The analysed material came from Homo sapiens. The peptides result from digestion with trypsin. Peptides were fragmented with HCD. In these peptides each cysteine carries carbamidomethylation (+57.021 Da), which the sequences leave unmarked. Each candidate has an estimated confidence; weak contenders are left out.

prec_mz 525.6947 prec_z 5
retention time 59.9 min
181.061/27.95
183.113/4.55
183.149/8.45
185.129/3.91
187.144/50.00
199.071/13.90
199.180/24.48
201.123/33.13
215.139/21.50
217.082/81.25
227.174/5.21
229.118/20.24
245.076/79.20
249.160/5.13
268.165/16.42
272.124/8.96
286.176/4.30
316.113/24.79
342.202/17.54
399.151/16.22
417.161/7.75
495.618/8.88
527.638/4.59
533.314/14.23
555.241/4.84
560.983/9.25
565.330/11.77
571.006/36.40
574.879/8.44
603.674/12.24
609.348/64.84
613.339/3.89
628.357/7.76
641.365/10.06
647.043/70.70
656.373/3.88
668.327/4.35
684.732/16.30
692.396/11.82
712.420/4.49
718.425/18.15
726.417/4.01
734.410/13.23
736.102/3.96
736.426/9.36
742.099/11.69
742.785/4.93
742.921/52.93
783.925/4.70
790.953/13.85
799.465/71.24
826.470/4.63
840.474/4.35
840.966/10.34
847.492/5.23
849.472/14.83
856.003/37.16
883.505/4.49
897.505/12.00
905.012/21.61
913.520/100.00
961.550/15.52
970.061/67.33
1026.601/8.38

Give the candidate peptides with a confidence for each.
GVDEATIIDILTKRNNAQRQQIK
Probability correct: 99%
Other candidates: none close

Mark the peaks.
{"628.357": "y10²⁺", "692.396": "y11²⁺", "742.921": "y12²⁺", "495.618": "y12³⁺", "799.465": "y13²⁺", "533.314": "y13³⁺", "856.003": "y14²⁺", "571.006": "y14³⁺", "913.520": "y15²⁺", "609.348": "y15³⁺", "970.061": "y16²⁺", "647.043": "y16³⁺", "1026.601": "y17²⁺", "684.732": "y17³⁺", "718.425": "y18³⁺", "742.099": "y19³⁺", "272.124": "b3", "734.410": "y12-NH3²⁺", "790.953": "y13-NH3²⁺", "847.492": "y14-NH3²⁺", "905.012": "y15-NH3²⁺", "961.550": "y16-NH3²⁺", "555.241": "b6-H2O", "668.327": "b7-H2O", "187.144": "internal TI-CO", "199.180": "internal II-CO", "201.123": "internal ID-CO", "215.139": "internal TI", "217.082": "internal DE-CO", "227.174": "internal II", "229.118": "internal ID", "245.076": "internal DE", "268.165": "internal ATI-H2O", "286.176": "internal ATI", "316.113": "internal DEA", "342.202": "internal IID", "417.161": "internal DEAT"}